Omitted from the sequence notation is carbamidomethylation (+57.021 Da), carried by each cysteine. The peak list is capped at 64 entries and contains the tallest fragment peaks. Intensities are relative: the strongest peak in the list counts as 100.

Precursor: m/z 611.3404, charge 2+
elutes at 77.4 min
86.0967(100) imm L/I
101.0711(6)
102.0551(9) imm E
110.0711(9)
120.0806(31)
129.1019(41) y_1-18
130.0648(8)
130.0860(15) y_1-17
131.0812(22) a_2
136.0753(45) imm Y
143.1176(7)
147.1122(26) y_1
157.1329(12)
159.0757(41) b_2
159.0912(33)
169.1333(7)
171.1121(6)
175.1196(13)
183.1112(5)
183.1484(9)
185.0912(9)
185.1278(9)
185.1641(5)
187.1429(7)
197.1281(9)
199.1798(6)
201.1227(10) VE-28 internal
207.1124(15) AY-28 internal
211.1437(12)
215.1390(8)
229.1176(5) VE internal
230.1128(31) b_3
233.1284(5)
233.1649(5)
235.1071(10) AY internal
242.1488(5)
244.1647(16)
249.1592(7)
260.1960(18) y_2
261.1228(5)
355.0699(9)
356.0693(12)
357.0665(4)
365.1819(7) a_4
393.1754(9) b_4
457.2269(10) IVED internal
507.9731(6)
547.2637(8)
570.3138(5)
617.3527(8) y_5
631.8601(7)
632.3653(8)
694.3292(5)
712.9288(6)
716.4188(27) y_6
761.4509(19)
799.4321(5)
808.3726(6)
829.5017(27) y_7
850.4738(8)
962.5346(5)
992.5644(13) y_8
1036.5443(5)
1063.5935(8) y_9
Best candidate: SAAYIVEDLIK 99%
Chemical formula: C56H92N12O18 | Error: +0.8 ppm | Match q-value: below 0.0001 | From protein: Carboxypeptidase (100119114, A0A7M7GD42) | Protein positions: 364-374 | Taxon: Nasonia vitripennis | Precursor neutral mass: 1220.666 Da | Order taken from the database: S1-A2, E7-L9

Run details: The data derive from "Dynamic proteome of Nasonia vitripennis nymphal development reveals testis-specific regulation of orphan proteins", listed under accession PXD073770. Taxonomy: Nasonia vitripennis. The digesting enzyme was trypsin. Data acquired on Q Exactive HF.